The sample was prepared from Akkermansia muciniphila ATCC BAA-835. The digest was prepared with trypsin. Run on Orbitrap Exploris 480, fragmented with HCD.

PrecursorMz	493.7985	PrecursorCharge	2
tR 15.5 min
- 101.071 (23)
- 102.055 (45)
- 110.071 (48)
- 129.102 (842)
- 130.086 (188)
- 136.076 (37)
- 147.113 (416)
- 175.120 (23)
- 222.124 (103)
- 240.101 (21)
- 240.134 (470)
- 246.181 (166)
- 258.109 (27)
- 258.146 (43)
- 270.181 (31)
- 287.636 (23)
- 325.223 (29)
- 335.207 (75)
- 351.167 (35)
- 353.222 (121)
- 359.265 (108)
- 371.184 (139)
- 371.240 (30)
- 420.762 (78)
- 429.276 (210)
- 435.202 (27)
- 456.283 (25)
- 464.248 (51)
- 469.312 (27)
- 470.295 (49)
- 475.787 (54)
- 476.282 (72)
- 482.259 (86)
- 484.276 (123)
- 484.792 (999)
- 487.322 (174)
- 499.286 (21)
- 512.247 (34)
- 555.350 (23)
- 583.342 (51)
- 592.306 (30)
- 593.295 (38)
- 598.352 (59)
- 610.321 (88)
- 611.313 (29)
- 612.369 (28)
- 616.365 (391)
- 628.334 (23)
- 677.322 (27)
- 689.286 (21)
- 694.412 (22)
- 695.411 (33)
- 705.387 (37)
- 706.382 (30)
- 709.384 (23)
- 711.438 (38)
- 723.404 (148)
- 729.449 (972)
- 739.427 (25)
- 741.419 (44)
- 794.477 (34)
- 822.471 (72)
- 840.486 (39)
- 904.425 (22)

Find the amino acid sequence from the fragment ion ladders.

For precursor m/z 493.7985 and charge 2+: neutral mass 985.582 Da.

y-ion series, C-terminus onward, starting at 19.018 (water plus a proton):
y1 147.113: +128.095 = K
y2 246.181: +99.068 = V
y3 359.265: +113.084 = L/I
y4 487.322: +128.057 = Q
y5 616.365: +129.043 = E
y6 729.449: +113.084 = L/I
What is left from the last y ion to MH+: 257.14 = tentatively E + K, or R + T, order unknown

Start at 1.007 (a proton) and follow the b series from the N-terminus:
b2 258.146: +257.139 = tentatively E + K, or R + T, order unknown
b(n) 628.334: +370.188 = unidentified residues
b(n) 741.419: +113.085 = L/I
b(n) 840.486: +99.067 = V
Mass difference, last b ion to MH+ minus H2O: 128.09 = K

Result: [257.139 Da]LEQLVK, incomplete where a mass is shown. Mass does not tell L from I, so L stands for either.

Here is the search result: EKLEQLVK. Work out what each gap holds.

EK weighs 257.138, for the gap of 257.139.
The whole peptide comes to 985.581 Da, against 985.582 measured.

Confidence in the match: 99%
Peak identities: y1 (147.113); y2 (246.181); y3 (359.265); y4 (487.322); y5 (616.365); y6 (729.449); y7++ (429.276); b2 (258.146); b5 (628.334); b6 (741.419); b7 (840.486); y1-H2O (129.102); y1-NH3 (130.086); y4-H2O (469.312); y4-NH3 (470.295); y5-H2O (598.352); y6-H2O (711.438); y7-NH3++ (420.762); b2-H2O (240.134); b3-H2O (353.222); b4-H2O (482.259); b5-H2O (610.321); b6-H2O (723.404); b7-H2O (822.471); a1 (102.055); prec-H2O++ (484.792); internal-EQ (258.109); internal-LEQL (484.276); internal-KLEQ (499.286); Q immonium (101.071)